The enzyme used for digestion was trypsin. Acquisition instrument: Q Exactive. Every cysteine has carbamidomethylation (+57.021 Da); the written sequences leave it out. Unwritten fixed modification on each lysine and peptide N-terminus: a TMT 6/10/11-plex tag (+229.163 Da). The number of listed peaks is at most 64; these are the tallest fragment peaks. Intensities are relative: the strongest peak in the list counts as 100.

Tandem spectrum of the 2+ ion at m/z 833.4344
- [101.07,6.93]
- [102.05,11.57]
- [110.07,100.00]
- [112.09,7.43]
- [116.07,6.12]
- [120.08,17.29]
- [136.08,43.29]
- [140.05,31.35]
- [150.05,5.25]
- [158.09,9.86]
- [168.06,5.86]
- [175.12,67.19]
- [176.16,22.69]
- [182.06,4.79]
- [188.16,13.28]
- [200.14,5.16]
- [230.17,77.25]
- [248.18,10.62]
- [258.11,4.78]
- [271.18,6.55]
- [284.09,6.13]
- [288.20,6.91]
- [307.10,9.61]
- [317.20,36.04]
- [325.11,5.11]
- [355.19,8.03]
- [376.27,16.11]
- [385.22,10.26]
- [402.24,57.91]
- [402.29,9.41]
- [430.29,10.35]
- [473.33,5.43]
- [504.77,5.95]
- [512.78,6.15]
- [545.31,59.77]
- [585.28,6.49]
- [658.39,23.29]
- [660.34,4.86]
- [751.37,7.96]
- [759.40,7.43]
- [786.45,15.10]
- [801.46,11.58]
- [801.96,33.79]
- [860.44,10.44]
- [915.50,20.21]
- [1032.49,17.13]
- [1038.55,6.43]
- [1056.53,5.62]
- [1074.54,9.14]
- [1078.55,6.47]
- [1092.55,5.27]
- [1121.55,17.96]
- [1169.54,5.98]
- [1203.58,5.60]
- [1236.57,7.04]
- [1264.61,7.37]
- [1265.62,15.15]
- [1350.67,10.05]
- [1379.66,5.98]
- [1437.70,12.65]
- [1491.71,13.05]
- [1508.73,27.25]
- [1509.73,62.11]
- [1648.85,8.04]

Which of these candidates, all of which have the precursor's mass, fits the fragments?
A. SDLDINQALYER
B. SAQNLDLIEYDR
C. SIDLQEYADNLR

SIDLQEYADNLR, candidate C. For the b and y ions, the match counts are 5 for A, 2 for B and 14 for C.

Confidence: confident, 99%
Annotation: 230.17 = cleaved tag | 175.12 = y(1) | 545.31 = b(3) | 402.24 = y(3) | 136.08 = immonium Y | 317.20 = b(1) | 658.39 = b(4) | 915.50 = b(6) | 1121.55 = y(9) | 786.45 = b(5) | 102.05 = immonium E | 430.29 = b(2) | 385.22 = y(3)-NH3 | 158.09 = y(1)-NH3 | 402.29 = a(2) | 751.37 = y(6) | 112.09 = immonium R-NH3 | 1264.61 = b(9) | 1236.57 = y(10) | 101.07 = immonium Q | 288.20 = y(2) | 271.18 = y(2)-NH3 | 1078.55 = b(7)